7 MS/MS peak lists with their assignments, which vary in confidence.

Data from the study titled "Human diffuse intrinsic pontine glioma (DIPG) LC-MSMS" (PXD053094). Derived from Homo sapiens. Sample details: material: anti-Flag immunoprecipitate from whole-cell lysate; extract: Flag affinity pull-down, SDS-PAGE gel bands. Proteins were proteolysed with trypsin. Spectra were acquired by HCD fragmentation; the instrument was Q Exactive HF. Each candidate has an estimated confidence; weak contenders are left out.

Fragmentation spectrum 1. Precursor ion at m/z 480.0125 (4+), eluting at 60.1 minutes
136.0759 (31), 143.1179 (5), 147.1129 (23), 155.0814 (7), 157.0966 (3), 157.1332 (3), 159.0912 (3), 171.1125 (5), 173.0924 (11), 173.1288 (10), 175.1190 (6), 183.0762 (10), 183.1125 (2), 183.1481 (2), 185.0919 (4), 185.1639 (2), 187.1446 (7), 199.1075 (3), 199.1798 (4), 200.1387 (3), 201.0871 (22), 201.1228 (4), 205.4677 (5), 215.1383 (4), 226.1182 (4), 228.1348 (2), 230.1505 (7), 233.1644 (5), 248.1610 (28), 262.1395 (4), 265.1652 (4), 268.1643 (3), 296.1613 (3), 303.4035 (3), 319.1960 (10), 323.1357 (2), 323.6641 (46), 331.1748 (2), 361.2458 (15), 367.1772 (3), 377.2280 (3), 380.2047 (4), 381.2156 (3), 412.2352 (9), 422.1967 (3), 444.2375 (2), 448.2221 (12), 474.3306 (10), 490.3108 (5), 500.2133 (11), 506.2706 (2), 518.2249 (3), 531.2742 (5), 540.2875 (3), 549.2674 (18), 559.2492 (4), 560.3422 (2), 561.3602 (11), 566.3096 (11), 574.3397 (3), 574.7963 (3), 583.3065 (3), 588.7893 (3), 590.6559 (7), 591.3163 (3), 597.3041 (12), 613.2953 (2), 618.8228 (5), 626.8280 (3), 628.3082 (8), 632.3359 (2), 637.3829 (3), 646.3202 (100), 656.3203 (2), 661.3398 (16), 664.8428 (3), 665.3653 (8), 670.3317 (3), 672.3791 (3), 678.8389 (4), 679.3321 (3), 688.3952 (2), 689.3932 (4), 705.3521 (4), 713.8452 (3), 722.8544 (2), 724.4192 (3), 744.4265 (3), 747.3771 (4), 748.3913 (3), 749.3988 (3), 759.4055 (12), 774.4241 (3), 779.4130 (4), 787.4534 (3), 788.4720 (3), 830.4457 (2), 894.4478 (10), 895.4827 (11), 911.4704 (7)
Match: none found

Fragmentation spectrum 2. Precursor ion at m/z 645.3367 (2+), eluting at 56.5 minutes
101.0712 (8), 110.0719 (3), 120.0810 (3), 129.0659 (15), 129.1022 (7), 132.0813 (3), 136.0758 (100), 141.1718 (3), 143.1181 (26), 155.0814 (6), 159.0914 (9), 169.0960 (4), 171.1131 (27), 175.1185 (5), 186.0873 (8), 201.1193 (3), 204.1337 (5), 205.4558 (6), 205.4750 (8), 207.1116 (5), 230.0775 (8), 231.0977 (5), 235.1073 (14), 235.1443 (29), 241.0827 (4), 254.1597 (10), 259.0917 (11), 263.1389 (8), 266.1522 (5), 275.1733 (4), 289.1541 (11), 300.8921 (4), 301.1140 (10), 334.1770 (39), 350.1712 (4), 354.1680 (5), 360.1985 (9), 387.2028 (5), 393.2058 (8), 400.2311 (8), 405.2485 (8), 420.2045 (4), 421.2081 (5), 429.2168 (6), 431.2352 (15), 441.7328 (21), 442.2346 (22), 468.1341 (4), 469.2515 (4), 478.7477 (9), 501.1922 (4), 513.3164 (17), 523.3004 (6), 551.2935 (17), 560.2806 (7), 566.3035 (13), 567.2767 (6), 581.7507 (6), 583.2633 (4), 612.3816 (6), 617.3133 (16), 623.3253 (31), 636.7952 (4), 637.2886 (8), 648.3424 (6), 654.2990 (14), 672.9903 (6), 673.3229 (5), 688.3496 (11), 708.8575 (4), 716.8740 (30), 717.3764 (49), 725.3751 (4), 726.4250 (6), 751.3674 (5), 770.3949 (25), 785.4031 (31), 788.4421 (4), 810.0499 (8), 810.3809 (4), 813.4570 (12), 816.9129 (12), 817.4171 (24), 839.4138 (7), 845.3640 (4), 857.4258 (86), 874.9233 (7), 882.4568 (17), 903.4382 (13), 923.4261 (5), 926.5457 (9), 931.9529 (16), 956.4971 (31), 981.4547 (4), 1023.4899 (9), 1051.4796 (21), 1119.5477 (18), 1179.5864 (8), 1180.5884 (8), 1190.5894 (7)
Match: VAYVSFGPH(cam)AGK (90%)
Molecular formula: C60H88N16O16 | Calculated mass: 1288.6564 Da | Protein: Large ribosomal subunit protein eL14 (RPL14, P50914) | Order not shown by the fragments: G11-K12
Matched peaks: 204.1337 y2 | 275.1733 y3 | 469.2515 y4 | 566.3035 y5 | 623.3253 y6 | 770.3949 y7 | 857.4258 y8 | 429.2168 y8++ | 956.4971 y9 | 478.7477 y9++ | 1119.5477 y10 | 560.2806 y10++ | 1190.5894 y11 | 171.1131 b2 | 334.1770 b3 | 129.1022 y1-H2O | 839.4138 y8-H2O | 420.2045 y8-H2O++ | 143.1181 a2 | 350.1712 int YVS | 421.2081 int AYVS | 110.0719 H immonium | 120.0810 F immonium | 136.0758 Y immonium

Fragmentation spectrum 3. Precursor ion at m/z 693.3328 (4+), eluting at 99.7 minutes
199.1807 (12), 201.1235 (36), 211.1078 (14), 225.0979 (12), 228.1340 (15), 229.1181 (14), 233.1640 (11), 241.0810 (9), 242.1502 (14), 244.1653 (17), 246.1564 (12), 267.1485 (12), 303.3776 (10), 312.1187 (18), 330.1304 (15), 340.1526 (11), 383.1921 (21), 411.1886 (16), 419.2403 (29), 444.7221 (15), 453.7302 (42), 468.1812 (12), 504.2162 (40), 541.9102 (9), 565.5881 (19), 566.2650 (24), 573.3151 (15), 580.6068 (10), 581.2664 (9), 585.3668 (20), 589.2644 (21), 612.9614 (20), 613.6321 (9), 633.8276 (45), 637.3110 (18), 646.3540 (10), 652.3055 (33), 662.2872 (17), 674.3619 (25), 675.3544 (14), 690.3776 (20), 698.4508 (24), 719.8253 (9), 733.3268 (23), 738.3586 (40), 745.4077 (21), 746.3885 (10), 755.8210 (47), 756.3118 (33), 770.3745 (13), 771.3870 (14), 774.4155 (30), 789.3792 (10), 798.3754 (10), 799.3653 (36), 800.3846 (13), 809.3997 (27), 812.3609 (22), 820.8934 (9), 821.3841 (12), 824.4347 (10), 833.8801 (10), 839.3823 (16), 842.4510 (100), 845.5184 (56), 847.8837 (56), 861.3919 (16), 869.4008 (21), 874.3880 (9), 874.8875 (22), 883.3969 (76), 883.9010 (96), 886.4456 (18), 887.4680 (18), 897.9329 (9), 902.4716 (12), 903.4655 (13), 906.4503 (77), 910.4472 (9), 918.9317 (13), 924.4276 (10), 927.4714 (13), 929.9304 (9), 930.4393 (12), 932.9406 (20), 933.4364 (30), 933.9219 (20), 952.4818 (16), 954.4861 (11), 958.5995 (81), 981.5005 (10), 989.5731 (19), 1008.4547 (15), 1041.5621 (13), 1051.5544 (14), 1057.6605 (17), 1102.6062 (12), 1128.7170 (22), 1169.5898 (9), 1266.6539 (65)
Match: HSQDLAFLSMLNDIAAVPATAM(ox)PFR and a calcium ion in place of two protons (+37.947 Da), position not fixed by the fragments (90%)
Protein: Fatty acid synthase (FASN, P49327)
Matched peaks: 419.2403 y3 | 637.3110 y5 | 738.3586 y6 | 809.3997 y7 | 906.4503 y8 | 453.7302 y8++ | 820.8934 y15++ | 929.9304 y17++ | 225.0979 b2 | 468.1812 b4 | 581.2664 b5 | 652.3055 b6 | 799.3653 b7 | 755.8210 b13++ | 812.3609 b14++ | 847.8837 b15++ | 883.3969 b16++ | 932.9406 b17++ | 573.3151 y5-CH4SO | 674.3619 y6-CH4SO | 842.4510 y8-CH4SO | 444.7221 y8-H2O++ | 897.9329 y17-CH4SO++ | 874.3880 b16-H2O++ | 874.8875 b16-NH3++ | 924.4276 b17-NH3++ | 1008.4547 b19-NH3++ | 242.1502 int AAV | 883.9010 b16++ 13C | 930.4393 y17++ 13C | 933.4364 b17++ 13C

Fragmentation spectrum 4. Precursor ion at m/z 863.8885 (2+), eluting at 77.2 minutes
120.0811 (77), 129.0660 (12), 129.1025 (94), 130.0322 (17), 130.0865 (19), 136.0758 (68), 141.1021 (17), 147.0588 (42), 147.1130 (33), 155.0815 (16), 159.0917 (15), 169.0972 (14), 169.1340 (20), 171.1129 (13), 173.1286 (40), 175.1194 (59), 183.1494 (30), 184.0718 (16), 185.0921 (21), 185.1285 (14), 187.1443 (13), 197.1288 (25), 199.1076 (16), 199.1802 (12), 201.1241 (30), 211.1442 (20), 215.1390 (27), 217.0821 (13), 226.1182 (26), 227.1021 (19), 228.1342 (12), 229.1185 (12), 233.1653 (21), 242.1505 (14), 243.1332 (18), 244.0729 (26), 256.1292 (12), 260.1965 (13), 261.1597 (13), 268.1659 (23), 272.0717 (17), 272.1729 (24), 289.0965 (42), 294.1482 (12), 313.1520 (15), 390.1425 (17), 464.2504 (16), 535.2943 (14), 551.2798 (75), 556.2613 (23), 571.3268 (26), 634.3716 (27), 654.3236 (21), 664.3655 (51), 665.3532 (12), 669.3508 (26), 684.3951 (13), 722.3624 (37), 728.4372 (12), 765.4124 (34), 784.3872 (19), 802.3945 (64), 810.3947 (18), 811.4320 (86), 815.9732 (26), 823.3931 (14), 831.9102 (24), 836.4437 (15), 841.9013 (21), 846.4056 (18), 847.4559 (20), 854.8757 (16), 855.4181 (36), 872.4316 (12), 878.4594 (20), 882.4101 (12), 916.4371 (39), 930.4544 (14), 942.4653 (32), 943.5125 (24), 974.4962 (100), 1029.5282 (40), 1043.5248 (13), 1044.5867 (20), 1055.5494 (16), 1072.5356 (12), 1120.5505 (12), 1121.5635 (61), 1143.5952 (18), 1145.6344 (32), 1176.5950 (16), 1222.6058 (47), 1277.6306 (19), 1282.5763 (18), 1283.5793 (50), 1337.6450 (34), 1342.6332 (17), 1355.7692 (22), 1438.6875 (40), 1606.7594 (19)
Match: C(pam)NTDTFYFISSTTR (70%)
Matched peaks: 175.1194 y1 | 464.2504 y4 | 551.2798 y5 | 664.3655 y6 | 811.4320 y7 | 974.4962 y8 | 1121.5635 y9 | 1222.6058 y10 | 1337.6450 y11 | 1438.6875 y12 | 289.0965 b2 | 390.1425 b3 | 272.0717 b2-NH3 | 147.0588 a1 | 120.0811 F immonium | 136.0758 Y immonium

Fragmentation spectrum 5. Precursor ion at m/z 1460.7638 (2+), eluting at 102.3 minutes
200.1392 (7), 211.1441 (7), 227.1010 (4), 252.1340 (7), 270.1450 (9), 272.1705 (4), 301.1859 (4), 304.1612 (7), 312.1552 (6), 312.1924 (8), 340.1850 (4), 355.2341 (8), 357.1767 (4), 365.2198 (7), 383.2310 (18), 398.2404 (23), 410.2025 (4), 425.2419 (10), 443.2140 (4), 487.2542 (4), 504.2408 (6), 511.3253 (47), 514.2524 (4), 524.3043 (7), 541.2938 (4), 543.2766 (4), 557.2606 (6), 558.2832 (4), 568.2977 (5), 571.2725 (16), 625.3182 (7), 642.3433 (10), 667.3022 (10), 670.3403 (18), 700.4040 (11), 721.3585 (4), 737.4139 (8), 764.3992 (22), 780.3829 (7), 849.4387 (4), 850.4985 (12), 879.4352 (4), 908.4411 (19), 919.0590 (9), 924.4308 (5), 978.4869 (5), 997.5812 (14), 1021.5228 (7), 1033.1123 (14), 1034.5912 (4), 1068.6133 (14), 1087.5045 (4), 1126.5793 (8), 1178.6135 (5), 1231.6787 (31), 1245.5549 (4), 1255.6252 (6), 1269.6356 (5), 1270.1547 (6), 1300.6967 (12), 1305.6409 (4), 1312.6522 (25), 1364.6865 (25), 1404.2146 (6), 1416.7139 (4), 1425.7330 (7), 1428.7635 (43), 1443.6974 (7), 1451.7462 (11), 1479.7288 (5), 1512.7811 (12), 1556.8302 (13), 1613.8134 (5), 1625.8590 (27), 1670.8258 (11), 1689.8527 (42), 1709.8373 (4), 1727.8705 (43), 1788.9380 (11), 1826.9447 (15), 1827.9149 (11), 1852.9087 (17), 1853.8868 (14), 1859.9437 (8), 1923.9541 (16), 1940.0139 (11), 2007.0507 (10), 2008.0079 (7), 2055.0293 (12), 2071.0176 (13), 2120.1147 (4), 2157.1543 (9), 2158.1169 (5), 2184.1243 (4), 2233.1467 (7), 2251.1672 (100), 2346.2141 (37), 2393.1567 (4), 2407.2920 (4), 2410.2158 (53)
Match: unknown

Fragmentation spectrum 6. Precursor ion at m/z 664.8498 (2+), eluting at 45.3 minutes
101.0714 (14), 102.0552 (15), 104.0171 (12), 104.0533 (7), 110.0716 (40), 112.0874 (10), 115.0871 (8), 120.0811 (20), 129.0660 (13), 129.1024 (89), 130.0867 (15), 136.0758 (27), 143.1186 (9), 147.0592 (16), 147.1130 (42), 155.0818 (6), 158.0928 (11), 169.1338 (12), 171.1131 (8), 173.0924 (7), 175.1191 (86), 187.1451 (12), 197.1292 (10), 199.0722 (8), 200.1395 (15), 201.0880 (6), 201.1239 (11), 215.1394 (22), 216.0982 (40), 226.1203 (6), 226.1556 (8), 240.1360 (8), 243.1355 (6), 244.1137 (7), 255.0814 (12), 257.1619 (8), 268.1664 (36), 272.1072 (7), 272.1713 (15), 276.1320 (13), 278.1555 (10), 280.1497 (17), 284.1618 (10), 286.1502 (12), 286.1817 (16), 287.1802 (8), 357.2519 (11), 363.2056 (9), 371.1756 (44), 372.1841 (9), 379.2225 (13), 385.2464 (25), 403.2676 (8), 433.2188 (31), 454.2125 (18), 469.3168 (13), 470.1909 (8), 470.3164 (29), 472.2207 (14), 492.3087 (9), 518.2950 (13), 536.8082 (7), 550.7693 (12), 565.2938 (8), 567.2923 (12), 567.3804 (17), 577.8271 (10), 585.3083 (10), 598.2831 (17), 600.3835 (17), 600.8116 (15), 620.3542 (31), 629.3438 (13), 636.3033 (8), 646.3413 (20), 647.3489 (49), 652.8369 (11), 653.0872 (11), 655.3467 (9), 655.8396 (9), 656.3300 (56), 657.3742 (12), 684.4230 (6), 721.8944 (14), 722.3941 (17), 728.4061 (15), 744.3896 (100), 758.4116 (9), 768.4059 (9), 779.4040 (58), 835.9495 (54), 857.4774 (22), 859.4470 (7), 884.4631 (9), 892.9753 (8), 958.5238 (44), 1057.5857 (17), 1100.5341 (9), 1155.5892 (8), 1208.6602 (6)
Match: C(pam)PVTIPEDQKK (90%)
Molecular formula: C57H97N15O19S | Calculated mass: 1327.6806 Da | Protein: Poly(A)-specific ribonuclease PARN (PARN, O95453) | Order not shown by the fragments: P6-E7, Q9-K10
Matched peaks: 147.1130 y1 | 403.2676 y3 | 518.2950 y4 | 744.3896 y6 | 857.4774 y7 | 958.5238 y8 | 1057.5857 y9 | 577.8271 y10++ | 272.1072 b2 | 371.1756 b3 | 472.2207 b4 | 585.3083 b5 | 129.1024 y1-H2O | 130.0867 y1-NH3 | 454.2125 b4-H2O | 567.2923 b5-H2O | 147.0592 a1 | 244.1137 a2 | 655.8396 prec-H2O++ | 656.3300 prec-NH3++ | 470.1909 int PEDQ | 598.2831 int PEDQK | 101.0714 Q immonium | 102.0552 E immonium

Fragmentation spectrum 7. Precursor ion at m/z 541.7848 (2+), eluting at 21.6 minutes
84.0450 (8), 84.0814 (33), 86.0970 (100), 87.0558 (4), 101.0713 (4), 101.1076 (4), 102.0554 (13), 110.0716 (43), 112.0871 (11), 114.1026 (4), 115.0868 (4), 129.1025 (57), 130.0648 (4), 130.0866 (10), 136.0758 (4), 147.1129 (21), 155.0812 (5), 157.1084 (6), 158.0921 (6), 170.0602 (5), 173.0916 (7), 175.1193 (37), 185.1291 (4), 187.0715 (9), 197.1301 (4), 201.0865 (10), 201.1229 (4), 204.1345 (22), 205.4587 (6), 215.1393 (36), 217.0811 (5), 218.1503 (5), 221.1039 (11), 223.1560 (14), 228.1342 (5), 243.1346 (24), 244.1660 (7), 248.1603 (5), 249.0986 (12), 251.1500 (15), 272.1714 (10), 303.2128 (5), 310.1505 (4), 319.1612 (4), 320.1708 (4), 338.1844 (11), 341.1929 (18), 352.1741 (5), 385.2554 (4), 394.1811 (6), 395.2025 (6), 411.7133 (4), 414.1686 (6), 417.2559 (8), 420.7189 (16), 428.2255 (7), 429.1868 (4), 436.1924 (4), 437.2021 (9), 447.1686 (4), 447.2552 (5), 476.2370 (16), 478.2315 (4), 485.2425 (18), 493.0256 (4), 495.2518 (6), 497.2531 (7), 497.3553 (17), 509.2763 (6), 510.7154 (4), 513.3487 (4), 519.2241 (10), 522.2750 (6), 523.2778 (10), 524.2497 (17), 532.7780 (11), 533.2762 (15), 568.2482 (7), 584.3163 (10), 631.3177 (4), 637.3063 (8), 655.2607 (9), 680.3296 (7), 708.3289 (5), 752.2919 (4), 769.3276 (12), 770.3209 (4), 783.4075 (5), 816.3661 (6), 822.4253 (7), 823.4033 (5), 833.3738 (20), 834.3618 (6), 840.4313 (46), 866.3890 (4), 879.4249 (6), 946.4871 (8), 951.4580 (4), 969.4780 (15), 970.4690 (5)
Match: IEGGAAHKDGK (99%)
Molecular formula: C45H75N15O16 | Calculated mass: 1081.5516 Da | Protein: Disks large homolog 1 (DLG1, Q12959) | Order not shown by the fragments: G4-A6
Matched peaks: 147.1129 y1 | 204.1345 y2 | 319.1612 y3 | 447.2552 y4 | 584.3163 y5 | 783.4075 y8 | 840.4313 y9 | 420.7189 y9++ | 969.4780 y10 | 485.2425 y10++ | 243.1346 b2 | 879.4249 b9 | 129.1025 y1-H2O | 130.0866 y1-NH3 | 822.4253 y9-H2O | 823.4033 y9-NH3 | 411.7133 y9-H2O++ | 951.4580 y10-H2O | 476.2370 y10-H2O++ | 215.1393 a2 | 532.7780 prec-H2O++ | 533.2762 prec-NH3++ | 187.0715 int EG | 84.0450 E-H2O immonium | 84.0814 K-NH3 immonium | 86.0970 L/I immonium | 101.1076 K immonium | 102.0554 E immonium | 110.0716 H immonium